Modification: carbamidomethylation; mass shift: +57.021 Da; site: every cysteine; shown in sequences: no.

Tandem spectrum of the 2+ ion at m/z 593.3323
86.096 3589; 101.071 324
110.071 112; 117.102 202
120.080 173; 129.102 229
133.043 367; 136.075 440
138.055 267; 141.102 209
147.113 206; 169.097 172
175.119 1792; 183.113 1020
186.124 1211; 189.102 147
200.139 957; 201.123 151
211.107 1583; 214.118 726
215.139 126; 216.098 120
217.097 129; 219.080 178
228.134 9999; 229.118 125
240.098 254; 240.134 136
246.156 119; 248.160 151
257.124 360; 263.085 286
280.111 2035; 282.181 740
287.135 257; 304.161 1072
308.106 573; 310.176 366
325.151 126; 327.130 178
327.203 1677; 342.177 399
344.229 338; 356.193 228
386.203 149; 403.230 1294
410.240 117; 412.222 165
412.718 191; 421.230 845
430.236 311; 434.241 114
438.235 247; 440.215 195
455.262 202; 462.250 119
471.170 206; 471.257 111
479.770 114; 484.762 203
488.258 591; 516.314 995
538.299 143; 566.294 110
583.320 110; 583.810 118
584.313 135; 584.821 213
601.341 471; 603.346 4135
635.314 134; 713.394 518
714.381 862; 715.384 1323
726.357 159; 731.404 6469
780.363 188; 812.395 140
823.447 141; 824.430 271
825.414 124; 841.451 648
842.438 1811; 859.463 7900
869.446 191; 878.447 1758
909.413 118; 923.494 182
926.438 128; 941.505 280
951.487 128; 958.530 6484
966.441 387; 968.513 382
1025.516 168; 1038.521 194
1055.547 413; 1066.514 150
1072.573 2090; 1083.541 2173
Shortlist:
1. INVQQSLVER (99%)
Modifications: none | Formula: C50H88N16O17 | Theoretical neutral mass: 1184.6513 Da | Error: -1.1 ppm | Share of listed intensity explained: 77% | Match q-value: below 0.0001 | Order not fixed by the main ion series: none
Explained peaks: {"b2": 228.134, "y7": 859.463, "y8": 958.530, "y6": 731.404, "y5": 603.346, "imm(L/I)": 86.096, "y9": 1072.573, "y7-NH3": 842.438, "y1": 175.119, "b3": 327.203, "b2-NH3": 211.107, "y3": 403.230, "internal-NV-CO": 186.124, "y2": 304.161, "internal-SL-H2O": 183.113, "y4": 516.314, "a2": 200.139, "y6-NH3": 714.381, "y7-H2O 2+": 421.230, "internal-NV": 214.118, "y7-H2O": 841.451, "y6-H2O": 713.394, "y9-NH3": 1055.547, "internal-NVQ": 342.177, "b3-NH3": 310.176, "internal-QQ": 257.124, "imm(Q)": 101.071, "y7 2+": 430.236, "y8-NH3": 941.505, "y2-NH3": 287.135, "b4-NH3": 438.235, "internal-VQQ": 356.193, "precursor-NH3 2+": 584.821, "b4": 455.262, "internal-SL": 201.123, "y3-NH3": 386.203, "internal-VE": 229.118, "internal-QS": 216.098, "y8 2+": 479.770, "y8-NH3 2+": 471.257, "b5-NH3": 566.294, "b5": 583.320}
Probably co-isolated: CFYNINQAR, 2+, precursor 593.28. Ions: y2 246.156, b2 308.106, b3 471.170, y4 488.258, y5 601.341, y6 715.384, y7 878.447, y8 1025.516

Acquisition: The sample analysed here came from Prevotella intermedia ATCC 25611 = DSM 20706. Recorded for this sample: strain: ATCC 25611; medium: brain-heart infusion and tryptic soy broth with hemin, vitamin K and cysteine; time: 24 h growth. The digestion used trypsin. Measured on Orbitrap Fusion Lumos.